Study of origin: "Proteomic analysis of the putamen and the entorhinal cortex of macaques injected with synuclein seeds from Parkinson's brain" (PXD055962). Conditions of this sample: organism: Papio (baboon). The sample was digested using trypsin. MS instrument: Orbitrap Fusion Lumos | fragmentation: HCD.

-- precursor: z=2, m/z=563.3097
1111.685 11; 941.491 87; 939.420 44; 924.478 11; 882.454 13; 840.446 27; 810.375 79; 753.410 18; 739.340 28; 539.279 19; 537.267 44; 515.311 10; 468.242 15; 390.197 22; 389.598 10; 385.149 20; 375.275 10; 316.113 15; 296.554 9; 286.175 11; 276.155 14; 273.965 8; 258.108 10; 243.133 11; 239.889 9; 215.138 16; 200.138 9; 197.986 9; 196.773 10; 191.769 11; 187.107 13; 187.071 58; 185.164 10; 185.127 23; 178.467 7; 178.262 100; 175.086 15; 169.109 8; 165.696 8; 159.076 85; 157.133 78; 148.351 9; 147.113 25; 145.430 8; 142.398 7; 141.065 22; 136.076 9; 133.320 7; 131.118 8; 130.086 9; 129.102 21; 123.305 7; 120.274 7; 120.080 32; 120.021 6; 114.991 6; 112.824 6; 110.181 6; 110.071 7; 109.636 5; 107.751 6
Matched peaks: imm. F 120.080; y1-H2O 129.102; y1-NH3 130.086; y1 147.113; a2 157.133; b2 185.127; b3 286.175; y4 468.242; y5 539.279; y7 753.410; y8 840.446; y9 941.491
Putative peptide: AITSTLASSFK [near certain]
Chemical formula: C50H84N12O17
Theoretical neutral mass: 1124.6077 Da
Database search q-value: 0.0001
Source protein: Glutamate receptor (GRIN1, A0A096NWP3)
Neutral mass: 1124.605 Da
Order not shown by the fragments: A1-I2, T5-L6, S8-F10